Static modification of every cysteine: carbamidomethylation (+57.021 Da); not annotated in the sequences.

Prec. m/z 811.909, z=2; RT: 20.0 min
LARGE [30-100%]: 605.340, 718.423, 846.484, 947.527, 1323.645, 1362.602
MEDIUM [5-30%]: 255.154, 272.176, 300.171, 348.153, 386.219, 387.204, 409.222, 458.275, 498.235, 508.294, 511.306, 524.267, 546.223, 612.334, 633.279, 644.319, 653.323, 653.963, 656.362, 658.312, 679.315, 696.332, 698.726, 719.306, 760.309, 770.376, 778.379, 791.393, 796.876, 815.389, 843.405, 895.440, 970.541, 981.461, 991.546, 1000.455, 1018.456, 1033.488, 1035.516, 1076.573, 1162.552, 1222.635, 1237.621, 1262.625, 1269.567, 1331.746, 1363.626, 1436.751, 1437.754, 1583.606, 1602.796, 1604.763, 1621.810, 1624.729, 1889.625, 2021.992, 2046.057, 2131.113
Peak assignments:
| m/z | ion |
|---|---|
| 409.222 | y3 |
| 508.294 | y4 |
| 605.340 | y5 |
| 718.423 | y6 |
| 846.484 | y7 |
| 947.527 | y8 |
| 1076.573 | y9 |
| 1323.645 | y11 |
| 300.171 | b2 |
| 387.204 | b3 |
| 1018.456 | b8 |
| 653.323 | y11-18(2+) |
| 1000.455 | b8-18 |
| 272.176 | a2 |
Best candidate: WLSCETQLPVSFR
Estimated confidence: 99%
Share of listed intensity explained: 45%
Protein: U5 small nuclear ribonucleoprotein 200 kDa helicase (SNRNP200, O75643)
Position in protein: 1275-1287
Species: Homo sapiens
Order taken from the database: W1-L2, S11-R13

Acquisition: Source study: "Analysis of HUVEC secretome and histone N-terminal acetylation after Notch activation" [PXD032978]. The sample derives from Homo sapiens. The sample: strain: HUVEC; method: timsTOF Pro DDA-PASEF positive mode, C18 nanoLC. Digestion was done with trypsin.